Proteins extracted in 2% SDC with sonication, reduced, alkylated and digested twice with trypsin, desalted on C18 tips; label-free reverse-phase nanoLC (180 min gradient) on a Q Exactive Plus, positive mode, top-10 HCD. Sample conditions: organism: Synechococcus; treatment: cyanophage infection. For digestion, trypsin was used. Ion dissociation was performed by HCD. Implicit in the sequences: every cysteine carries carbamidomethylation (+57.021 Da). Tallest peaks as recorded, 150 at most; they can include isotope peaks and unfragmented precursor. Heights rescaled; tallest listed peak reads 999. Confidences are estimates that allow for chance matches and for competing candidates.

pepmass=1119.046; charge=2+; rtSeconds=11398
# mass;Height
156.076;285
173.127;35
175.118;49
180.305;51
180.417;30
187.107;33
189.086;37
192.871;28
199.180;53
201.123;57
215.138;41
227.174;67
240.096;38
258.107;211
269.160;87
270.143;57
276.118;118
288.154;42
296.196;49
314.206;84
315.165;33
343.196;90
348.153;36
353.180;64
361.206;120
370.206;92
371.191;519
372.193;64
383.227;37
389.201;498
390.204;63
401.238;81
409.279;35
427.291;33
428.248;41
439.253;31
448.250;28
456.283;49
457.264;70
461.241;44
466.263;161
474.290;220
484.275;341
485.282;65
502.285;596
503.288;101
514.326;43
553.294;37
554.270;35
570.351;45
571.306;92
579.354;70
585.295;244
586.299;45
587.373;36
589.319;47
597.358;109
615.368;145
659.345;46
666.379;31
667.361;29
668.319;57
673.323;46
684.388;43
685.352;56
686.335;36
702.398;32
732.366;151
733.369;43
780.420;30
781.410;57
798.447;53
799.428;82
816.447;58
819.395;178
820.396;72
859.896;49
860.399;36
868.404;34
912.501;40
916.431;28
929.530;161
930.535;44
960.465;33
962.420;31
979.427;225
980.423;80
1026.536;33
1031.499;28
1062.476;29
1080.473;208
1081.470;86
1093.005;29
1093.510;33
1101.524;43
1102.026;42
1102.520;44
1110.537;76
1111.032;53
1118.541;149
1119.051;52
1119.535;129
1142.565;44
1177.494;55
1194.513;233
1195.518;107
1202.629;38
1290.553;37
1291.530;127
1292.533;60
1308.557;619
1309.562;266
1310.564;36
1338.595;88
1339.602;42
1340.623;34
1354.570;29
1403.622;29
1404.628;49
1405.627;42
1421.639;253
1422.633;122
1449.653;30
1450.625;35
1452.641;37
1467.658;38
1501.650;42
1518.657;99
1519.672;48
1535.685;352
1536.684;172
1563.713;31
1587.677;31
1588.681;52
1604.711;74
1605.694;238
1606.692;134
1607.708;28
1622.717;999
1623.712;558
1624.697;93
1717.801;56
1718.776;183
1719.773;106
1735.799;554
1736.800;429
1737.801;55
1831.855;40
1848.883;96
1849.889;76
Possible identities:
#1 TSSLIISNLNNTCSFTNTIH, 99%
Mods: only the fixed ones | Share of listed intensity explained: 81% | Backbone bonds with an ion: 17 of 19 | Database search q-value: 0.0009 | Peptide ends: one end was not made by the enzyme | Residues whose order the peaks leave open: T1-S2, T16-N17
Peaks accounted for: y1 at 156.08, int(SL-CO) at 173.13, b2 at 189.09, int(LI-CO) at 199.18, int(SL) at 201.12, int(TI) at 215.14, int(LI) at 227.17, b3-H2O at 258.11, y2 at 269.16, int(SSL-H2O) at 270.14, b3 at 276.12, int(SSL) at 288.15, int(SLI-H2O) at 296.20, int(SLI) at 314.21, int(ISN) at 315.17, a4 at 361.21, y3 at 370.21, b4-H2O at 371.19, b4-H2O M+1 at 372.19, b4 at 389.20, b4 M+1 at 390.20, int(SSLI) at 401.24, int(SLII) at 427.29, int(IISN) at 428.25, a5 at 474.29, b5-H2O at 484.28, b5-H2O M+1 at 485.28, b5 at 502.29, b5 M+1 at 503.29, y5 at 585.30, y5 M+1 at 586.30, a6 at 587.37, b6-H2O at 597.36, b6 at 615.37, b7-H2O at 684.39, b7 at 702.40, y6 at 732.37, y6 M+1 at 733.37, b8 at 816.45, y7 at 819.40, y7 M+1 at 820.40, y15-NH3++ at 859.90, y15-NH3++ M+1 at 860.40, y15++ at 868.40, b9-NH3 at 912.50, y16-NH3++ at 916.43, b9 at 929.53, b9 M+1 at 930.54, y8 at 979.43, y8 M+1 at 980.42, b10-NH3 at 1026.54, y9 at 1080.47, y9 M+1 at 1081.47, precursor-NH3++ at 1110.54, precursor-NH3++ M+1 at 1111.03, y10-NH3 at 1177.49, y10 at 1194.51, y10 M+1 at 1195.52, y11-H2O at 1290.55, y11-NH3 at 1291.53, y11-NH3 M+1 at 1292.53, y11 at 1308.56, y11 M+1 at 1309.56, y11 M+2 at 1310.56, y12-H2O at 1403.62, y12-H2O M+1 at 1404.63, y12-H2O M+2 at 1405.63, y12 at 1421.64, y12 M+1 at 1422.63, y13-NH3 at 1518.66, y13-NH3 M+1 at 1519.67, y13 at 1535.69, y13 M+1 at 1536.68, y14-H2O at 1604.71, y14-NH3 at 1605.69, y14-NH3 M+1 at 1606.69, y14-NH3 M+2 at 1607.71, y14 at 1622.72, y14 M+1 at 1623.71, y15-H2O at 1717.80, y15-NH3 at 1718.78, y15-NH3 M+1 at 1719.77, y15 at 1735.80, y15 M+1 at 1736.80, y15 M+2 at 1737.80, y16-NH3 at 1831.86, y16 at 1848.88, y16 M+1 at 1849.89